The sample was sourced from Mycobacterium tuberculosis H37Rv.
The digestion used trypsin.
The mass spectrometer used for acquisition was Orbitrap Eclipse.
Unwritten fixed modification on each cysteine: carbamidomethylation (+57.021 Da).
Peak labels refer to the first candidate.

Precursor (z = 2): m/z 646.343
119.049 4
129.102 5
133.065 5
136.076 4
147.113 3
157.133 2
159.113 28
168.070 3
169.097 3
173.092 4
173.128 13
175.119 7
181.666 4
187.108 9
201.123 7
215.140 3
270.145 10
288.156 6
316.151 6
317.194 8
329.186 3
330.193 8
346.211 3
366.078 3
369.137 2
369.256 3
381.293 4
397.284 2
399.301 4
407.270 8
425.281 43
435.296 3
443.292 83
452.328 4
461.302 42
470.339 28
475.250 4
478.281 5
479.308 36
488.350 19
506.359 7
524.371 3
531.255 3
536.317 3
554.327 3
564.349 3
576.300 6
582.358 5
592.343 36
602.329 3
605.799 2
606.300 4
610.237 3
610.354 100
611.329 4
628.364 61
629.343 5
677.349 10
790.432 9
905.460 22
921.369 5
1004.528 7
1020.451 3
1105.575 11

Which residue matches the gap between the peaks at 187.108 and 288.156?
Gap 101.048: threonine (T), residue mass 101.048.

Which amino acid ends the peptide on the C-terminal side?
K, that is, lysine.

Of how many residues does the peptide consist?
It contains 12 residues.

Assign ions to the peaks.
y1-H2O = 129.102, y1 = 147.113, a2 = 159.113, b2-H2O = 169.097, b2 = 187.108, y2-NH3 = 201.123, b3-H2O = 270.145, b3 = 288.156, y3-NH3 = 329.186, y3 = 346.211, y4 = 475.250, y5 = 576.300, y6 = 677.349, y7 = 790.432, y8 = 905.460, y9 = 1004.528, y10 = 1105.575

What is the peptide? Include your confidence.
SVTVDLTTEQAK
Posterior probability: 0.99

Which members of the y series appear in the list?
y1, y3, y4, y5, y6, y7, y8, y9 and y10.

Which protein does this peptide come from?
Probable fatty acyl-CoA transferase Rv3272 (Rv3272, P96877), residues 75 to 86.